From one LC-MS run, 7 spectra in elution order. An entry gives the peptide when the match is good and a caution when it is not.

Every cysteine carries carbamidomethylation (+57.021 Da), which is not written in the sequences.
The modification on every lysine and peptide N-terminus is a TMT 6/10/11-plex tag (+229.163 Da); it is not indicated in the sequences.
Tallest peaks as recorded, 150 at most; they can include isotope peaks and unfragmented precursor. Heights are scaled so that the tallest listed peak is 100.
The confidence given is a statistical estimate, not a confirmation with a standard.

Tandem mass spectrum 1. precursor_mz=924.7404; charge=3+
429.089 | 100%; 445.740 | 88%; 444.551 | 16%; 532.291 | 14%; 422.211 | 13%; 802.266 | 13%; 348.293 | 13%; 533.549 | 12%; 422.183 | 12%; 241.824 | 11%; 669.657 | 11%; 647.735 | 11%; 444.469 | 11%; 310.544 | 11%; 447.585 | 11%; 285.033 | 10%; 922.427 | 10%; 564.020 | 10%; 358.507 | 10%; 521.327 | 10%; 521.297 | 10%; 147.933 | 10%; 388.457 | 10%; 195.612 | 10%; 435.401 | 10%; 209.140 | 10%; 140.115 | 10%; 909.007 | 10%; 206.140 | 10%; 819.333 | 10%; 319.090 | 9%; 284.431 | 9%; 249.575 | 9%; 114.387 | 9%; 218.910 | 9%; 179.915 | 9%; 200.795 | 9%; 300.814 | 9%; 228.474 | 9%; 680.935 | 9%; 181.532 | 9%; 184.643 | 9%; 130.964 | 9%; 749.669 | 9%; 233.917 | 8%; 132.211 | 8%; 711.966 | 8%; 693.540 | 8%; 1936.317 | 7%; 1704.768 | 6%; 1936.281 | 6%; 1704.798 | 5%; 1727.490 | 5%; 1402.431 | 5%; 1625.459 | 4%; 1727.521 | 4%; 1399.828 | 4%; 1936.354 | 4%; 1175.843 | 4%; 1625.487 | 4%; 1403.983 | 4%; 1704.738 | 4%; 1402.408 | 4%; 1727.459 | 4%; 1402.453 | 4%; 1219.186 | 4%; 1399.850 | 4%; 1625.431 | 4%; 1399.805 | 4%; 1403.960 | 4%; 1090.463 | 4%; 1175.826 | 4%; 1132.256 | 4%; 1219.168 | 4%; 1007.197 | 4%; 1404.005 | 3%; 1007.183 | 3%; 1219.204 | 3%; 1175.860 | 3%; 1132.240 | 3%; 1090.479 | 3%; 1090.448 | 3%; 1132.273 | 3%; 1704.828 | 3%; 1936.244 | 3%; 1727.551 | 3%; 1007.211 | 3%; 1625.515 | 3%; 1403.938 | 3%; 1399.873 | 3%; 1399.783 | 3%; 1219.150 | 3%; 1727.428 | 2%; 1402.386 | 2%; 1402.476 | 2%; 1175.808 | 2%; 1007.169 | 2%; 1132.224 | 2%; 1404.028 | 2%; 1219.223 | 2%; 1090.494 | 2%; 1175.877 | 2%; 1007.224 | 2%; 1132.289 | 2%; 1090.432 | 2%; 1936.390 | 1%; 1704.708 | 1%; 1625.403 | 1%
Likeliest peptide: unknown

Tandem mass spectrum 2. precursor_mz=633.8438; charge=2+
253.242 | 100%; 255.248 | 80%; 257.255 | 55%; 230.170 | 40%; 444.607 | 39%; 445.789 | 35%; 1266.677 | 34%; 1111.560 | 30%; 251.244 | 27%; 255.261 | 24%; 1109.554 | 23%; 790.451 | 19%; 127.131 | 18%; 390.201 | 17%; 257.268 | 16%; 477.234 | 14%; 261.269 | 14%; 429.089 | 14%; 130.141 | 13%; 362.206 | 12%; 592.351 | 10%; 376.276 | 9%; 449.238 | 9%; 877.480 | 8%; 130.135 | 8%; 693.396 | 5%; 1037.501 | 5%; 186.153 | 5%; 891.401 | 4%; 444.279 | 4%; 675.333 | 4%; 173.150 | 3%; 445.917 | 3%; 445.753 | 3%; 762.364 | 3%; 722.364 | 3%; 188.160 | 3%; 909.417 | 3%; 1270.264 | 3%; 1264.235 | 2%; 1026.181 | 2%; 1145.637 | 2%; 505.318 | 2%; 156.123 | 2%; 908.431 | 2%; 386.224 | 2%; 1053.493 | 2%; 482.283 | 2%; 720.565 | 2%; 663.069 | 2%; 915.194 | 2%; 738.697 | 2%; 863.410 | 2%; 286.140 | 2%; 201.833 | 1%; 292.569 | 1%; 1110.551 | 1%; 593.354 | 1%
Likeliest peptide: CSGEVEK
Reliability: tentative, 40%
Other contenders: something unlisted (tentative, 60%)
Interpreted peaks: 127.131 [reporter ion], 130.135 [reporter ion], 130.141 [reporter ion], 230.170 [cleaved tag], 362.206 [a1+], 376.276 [y1+], 390.201 [b1+], 449.238 [a2+], 477.234 [b2+], 505.318 [y2+], 762.364 [b5+], 790.451 [y5+], 863.410 [a6+], 877.480 [y6+], 891.401 [b6+], 1266.677 [parent+]

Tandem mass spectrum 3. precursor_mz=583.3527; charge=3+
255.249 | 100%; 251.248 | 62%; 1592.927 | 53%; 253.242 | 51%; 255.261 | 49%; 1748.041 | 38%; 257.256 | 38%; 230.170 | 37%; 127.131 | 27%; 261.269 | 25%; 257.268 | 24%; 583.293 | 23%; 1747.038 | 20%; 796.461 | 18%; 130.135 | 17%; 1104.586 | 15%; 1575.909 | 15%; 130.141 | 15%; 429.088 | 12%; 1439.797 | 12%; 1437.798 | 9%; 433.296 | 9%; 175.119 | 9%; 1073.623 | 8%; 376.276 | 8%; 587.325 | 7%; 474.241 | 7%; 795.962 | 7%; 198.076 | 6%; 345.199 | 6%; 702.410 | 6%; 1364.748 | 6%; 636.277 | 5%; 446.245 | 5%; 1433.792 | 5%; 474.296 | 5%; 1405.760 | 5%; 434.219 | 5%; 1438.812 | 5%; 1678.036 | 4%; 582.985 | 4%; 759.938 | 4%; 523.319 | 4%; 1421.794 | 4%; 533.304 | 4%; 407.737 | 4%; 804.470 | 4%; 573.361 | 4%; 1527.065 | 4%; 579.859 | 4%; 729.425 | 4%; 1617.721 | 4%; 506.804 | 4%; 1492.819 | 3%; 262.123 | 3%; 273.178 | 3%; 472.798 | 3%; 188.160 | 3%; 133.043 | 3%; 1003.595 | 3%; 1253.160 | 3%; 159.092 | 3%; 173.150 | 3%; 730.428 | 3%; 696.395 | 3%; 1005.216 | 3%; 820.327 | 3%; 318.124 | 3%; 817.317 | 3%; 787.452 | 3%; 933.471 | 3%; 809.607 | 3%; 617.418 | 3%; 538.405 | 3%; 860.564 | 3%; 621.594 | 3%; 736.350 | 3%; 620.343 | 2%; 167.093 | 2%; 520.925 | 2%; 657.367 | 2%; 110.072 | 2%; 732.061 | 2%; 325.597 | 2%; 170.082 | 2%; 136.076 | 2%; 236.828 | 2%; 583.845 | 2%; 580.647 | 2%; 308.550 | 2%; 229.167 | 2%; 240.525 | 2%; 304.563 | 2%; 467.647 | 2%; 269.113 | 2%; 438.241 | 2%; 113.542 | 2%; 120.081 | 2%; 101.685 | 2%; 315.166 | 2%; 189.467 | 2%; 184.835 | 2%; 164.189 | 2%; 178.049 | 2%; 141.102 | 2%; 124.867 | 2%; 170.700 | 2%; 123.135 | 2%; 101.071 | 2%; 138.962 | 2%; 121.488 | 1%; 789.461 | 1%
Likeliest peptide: DEIKELEGK
Reliability: leaning, 80%
Other contenders: something unlisted (doubtful, 20%)
Interpreted peaks: 127.131 [reporter ion], 130.135 [reporter ion], 130.141 [reporter ion], 230.170 [cleaved tag], 345.199 [b1+], 376.276 [y1+], 433.296 [y2+], 446.245 [a2+], 472.798 [b4++], 474.241 [b2+], 587.325 [b3+], 787.452 [y5-NH3+], 804.470 [y5+], 1073.623 [b5+], 1748.041 [parent+]

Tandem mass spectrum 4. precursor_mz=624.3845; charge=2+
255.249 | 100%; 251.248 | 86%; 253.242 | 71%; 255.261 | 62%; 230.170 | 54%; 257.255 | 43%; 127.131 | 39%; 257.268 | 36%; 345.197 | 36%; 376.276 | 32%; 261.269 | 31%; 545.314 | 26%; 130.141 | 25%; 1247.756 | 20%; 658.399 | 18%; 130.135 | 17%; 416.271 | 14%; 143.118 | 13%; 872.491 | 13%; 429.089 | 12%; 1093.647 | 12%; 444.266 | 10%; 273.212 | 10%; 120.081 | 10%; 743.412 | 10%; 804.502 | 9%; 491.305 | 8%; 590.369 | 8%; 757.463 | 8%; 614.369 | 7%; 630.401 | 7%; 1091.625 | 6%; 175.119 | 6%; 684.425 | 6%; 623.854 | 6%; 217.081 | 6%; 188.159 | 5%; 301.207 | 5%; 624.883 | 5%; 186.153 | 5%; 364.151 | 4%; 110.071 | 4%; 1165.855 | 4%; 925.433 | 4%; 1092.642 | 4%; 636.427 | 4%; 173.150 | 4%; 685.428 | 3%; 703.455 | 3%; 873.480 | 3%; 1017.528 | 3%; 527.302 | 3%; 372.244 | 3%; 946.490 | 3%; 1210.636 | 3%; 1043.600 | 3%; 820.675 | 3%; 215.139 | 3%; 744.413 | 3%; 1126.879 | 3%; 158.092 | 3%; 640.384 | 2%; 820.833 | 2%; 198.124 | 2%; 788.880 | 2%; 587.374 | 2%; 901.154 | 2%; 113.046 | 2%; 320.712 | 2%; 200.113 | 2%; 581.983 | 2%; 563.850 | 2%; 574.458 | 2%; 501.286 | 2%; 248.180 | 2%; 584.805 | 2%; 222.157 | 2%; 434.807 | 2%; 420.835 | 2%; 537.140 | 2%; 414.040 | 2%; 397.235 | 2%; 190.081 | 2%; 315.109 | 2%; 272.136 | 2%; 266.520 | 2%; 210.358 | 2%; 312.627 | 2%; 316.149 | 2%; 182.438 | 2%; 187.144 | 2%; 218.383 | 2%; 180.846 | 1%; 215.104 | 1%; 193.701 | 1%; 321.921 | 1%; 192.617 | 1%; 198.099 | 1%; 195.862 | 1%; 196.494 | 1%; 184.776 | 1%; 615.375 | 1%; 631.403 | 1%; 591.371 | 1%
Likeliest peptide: DVTLVDK
Reliability: fairly confident, 85%
Other contenders: something unlisted (doubtful, 15%)
Monoisotopic mass: 1246.7538 Da
Intensity explained: 34%
Bond coverage: 6 of 6
Protein match: Serine--tRNA ligase, cytoplasmic (A0A3Q2ECX2)
Position in protein: 29-35
Interpreted peaks: 127.131 [reporter ion], 130.135 [reporter ion], 130.141 [reporter ion], 230.170 [cleaved tag], 345.197 [b1+], 376.276 [y1+], 416.271 [a2+], 444.266 [b2+], 491.305 [y2+], 527.302 [b3-H2O+], 545.314 [b3+], 590.369 [y3+], 591.371 [y3+ isotope], 630.401 [a4+], 631.403 [a4+ isotope], 640.384 [b4-H2O+], 658.399 [b4+], 703.455 [y4+], 757.463 [b5+], 804.502 [y5+], 872.491 [b6+], 1247.756 [parent+]

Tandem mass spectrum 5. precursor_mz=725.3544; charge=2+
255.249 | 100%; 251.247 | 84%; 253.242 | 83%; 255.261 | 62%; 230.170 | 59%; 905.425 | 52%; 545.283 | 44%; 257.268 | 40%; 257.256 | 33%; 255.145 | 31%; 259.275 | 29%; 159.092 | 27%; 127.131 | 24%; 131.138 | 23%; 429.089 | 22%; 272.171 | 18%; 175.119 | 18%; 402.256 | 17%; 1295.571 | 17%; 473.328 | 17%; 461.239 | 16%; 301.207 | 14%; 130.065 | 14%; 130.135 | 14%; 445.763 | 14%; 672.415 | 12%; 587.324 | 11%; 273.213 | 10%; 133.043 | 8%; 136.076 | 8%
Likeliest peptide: ACLSEDWSPR
Reliability: fairly confident, 95%
Monoisotopic mass: 1448.6921 Da
Intensity explained: 39%
Bond coverage: 5 of 9
Protein match: Protein canopy homolog 3 (A0A3Q2CES6)
Position in protein: 190-199
Interpreted peaks: 127.131 [reporter ion], 130.135 [reporter ion], 131.138 [reporter ion], 133.043 [imm. C(cam)], 159.092 [imm. W], 175.119 [y1+], 230.170 [cleaved tag], 255.145 [y2-NH3+], 272.171 [y2+], 273.213 [a1+], 301.207 [b1+], 461.239 [b2+], 545.283 [y4+], 905.425 [b6+]

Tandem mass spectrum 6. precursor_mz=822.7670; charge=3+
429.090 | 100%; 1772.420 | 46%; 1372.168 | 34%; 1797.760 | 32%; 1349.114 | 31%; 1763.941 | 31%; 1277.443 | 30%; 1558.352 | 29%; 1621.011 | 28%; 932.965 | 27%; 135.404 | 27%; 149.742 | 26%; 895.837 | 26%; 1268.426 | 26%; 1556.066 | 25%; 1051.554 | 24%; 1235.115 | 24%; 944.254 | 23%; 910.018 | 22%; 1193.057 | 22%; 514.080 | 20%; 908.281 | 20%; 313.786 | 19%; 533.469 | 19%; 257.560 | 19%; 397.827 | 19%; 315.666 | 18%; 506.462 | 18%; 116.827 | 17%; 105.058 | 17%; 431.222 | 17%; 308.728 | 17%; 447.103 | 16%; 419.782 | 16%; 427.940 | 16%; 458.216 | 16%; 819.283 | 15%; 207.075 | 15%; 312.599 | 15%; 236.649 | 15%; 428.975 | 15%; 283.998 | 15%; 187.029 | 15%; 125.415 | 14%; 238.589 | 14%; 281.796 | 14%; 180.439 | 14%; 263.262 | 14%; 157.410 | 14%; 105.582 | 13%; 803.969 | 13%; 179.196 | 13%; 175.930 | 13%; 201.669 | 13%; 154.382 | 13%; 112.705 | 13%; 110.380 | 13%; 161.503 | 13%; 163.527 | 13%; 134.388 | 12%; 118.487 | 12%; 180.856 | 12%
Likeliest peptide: no confident match

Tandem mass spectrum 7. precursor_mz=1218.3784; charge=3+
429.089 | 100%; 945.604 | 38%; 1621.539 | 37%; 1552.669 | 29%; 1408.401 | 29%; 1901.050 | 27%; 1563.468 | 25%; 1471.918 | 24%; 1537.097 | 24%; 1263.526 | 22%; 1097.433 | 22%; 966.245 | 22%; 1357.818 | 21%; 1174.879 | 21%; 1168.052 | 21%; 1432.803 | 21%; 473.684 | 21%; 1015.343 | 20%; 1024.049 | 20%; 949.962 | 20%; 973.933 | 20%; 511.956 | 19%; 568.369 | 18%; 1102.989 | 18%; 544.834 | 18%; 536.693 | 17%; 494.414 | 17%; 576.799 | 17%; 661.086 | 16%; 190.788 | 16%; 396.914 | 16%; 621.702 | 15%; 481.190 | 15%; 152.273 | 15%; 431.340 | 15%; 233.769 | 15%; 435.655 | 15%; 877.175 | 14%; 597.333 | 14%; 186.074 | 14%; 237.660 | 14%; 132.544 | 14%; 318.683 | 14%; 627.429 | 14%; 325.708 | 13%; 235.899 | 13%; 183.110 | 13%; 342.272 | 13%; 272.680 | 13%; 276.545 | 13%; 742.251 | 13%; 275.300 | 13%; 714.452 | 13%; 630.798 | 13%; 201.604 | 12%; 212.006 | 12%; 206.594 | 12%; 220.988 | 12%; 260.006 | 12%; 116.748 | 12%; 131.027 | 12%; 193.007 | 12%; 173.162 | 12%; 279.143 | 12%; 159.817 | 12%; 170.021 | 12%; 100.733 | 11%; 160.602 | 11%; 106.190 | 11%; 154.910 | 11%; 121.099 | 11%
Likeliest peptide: no reliable match

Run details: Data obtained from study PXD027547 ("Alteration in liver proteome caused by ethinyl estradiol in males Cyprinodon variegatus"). The sample is from Cyprinodon variegatus. Sample conditions: run type: fraction series; material: liver; sex: male; TMT mix: 5 ethinyl estradiol 100 ng/L pools and 5 solvent control (DMSO) pools; time: 7 days exposure. Proteolytic enzyme: trypsin. Mass spectrometer: LTQ Orbitrap Elite.